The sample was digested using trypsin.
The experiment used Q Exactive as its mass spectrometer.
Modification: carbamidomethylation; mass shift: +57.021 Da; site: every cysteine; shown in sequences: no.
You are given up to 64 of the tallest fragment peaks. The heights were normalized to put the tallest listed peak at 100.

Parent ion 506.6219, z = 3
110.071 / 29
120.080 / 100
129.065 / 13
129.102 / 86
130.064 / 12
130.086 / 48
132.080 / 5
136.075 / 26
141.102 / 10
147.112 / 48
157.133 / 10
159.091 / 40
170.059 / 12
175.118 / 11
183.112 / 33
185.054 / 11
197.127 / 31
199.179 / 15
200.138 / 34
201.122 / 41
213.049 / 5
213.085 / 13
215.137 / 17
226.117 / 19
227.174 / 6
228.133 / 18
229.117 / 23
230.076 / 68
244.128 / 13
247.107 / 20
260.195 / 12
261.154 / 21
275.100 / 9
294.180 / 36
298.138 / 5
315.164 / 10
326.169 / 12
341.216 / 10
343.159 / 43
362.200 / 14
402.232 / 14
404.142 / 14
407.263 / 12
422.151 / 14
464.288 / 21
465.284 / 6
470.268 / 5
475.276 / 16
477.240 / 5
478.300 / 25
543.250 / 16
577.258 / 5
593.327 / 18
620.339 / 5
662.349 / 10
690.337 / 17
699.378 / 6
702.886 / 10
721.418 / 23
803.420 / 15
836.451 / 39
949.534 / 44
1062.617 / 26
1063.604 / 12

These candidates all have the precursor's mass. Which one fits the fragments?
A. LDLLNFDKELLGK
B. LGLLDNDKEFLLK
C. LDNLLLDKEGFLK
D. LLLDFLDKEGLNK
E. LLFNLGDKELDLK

C, peptide LDNLLLDKEGFLK. b and y ions matched: 5 for A, 3 for B, 13 for C, 5 for D and 4 for E.

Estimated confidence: 99%
Marked peaks: {"y1": 147.112, "y2": 260.195, "y3": 407.263, "y4": 464.288, "y5": 593.327, "y6": 721.418, "y7": 836.451, "y8": 949.534, "y8++": 475.276, "y9": 1062.617, "y12++": 702.886, "b2": 229.117, "b3": 343.159, "y1-H2O": 129.102, "y1-NH3": 130.086, "a2": 201.122, "a3": 315.164, "int(NLL)": 341.216, "imm(F)": 120.080}